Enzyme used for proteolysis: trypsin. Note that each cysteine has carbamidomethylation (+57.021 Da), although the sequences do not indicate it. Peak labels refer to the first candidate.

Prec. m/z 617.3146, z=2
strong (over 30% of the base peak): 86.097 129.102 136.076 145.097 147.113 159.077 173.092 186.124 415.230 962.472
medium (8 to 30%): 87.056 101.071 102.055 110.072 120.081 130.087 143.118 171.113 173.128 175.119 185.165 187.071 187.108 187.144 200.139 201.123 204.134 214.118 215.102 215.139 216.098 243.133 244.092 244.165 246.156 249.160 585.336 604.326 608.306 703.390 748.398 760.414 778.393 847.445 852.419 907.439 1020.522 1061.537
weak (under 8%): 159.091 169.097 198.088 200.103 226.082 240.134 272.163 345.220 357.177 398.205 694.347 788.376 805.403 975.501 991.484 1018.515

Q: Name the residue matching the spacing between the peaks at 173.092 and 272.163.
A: The residue mass of valine (V) is 99.068, which matches the gap of 99.071.

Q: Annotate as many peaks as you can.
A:
- 145.097: a2
- 173.092: b2
- 175.119: y1
- 244.165: a3
- 246.156: y2
- 272.163: b3
- 345.220: y3
- 604.326: y5
- 608.306: precursor-18^2+
- 703.390: y6
- 760.414: y7
- 847.445: y8
- 962.472: y9
- 1061.537: y10

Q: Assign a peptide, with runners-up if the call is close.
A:
#1 TAVDSGVCVVAR (firm, 99%)

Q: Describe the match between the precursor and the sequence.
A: The m/z calculates to 617.3164, so the error is -3.0 ppm.

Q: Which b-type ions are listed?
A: b2 and b3.